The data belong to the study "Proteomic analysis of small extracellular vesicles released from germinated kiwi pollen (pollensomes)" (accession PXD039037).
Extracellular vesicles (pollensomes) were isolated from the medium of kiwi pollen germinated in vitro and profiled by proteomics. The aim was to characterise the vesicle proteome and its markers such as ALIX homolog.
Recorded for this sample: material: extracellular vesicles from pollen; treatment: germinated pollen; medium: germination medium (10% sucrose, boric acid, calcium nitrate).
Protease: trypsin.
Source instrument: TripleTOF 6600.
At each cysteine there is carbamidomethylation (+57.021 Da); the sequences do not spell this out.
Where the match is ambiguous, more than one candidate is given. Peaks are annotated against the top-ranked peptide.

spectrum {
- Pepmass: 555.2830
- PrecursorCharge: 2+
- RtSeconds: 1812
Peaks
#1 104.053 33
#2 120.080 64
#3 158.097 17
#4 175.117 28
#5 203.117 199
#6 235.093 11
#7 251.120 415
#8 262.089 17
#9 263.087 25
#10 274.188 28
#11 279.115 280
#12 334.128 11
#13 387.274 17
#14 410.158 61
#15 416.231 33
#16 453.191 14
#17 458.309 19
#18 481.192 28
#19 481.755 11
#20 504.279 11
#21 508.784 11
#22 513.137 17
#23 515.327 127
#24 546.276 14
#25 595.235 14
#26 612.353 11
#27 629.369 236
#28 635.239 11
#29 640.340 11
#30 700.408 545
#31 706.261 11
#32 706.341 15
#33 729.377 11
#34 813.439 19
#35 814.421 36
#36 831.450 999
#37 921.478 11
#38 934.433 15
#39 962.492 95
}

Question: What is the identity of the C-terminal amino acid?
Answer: Arginine (R)

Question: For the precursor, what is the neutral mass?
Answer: 1108.551 Da, where the mass equals 2 times (m/z − 1.00728).

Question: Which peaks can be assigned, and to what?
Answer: {"175.12": "y1 +R", "274.19": "y2 +V", "387.27": "y3 +L", "458.31": "y4 +A", "515.33": "y5 +G", "629.37": "y6 +N", "700.41": "y7 +A", "831.45": "y8 +M", "416.23": "y8++", "962.49": "y9 +M", "481.76": "y9++", "279.12": "b2 +FM", "410.16": "b3 +M", "481.19": "b4 +A", "595.24": "b5 +N", "612.35": "y6-NH3", "814.42": "y8-NH3", "635.24": "b6-NH3", "706.26": "b7-NH3", "251.12": "a2", "546.28": "precursor-H2O++", "235.09": "internal MM-CO", "263.09": "internal MM", "104.05": "imm(M)", "120.08": "imm(F)"}

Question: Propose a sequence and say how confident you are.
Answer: FMMANGALVR
Reliability: very strong

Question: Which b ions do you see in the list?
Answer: b2, b3, b4 and b5.

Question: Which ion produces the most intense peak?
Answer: The m/z 831.450 peak is y8, meaning the last 8 residues (MANGALVR), charge 1+.

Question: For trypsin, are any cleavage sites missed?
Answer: Missed cleavages: none.

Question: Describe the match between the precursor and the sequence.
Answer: Referenced to the computed m/z of 555.2834, the error is -0.6 ppm.